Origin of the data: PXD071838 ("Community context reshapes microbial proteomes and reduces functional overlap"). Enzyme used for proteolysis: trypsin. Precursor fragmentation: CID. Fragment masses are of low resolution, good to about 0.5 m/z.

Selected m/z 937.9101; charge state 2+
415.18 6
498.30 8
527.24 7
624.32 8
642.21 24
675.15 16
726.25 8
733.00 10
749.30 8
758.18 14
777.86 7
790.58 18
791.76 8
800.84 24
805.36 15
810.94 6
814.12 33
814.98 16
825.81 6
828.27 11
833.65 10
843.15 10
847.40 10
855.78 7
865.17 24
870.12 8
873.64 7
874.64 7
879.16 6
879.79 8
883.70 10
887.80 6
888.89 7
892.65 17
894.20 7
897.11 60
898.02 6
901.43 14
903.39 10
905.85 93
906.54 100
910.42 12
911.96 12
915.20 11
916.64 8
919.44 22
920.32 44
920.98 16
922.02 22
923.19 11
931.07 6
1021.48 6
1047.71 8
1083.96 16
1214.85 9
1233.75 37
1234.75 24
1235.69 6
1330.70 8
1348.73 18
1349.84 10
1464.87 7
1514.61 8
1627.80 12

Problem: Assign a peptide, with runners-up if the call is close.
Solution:
#1 M[+15.9949]TYDDGEKEEYHLTK [0.99]

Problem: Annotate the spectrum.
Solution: 498.30 y4, 527.24 b4, 624.32 b5-H2O, 642.21 b5, 675.15 y11 2+, 758.18 b12 2+, 790.58 y6, 791.76 y6 isotope, 814.12 y13 2+, 828.27 b7, 919.44 y7, 1047.71 y8, 1233.75 y10, 1234.75 y10 isotope, 1330.70 y11-H2O, 1348.73 y11, 1349.84 y11 isotope, 1514.61 b12, 1627.80 b13

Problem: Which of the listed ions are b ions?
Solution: b4, b5, b7, b12 and b13.

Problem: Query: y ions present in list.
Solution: y4, y6, y7, y8, y10, y11 and y13.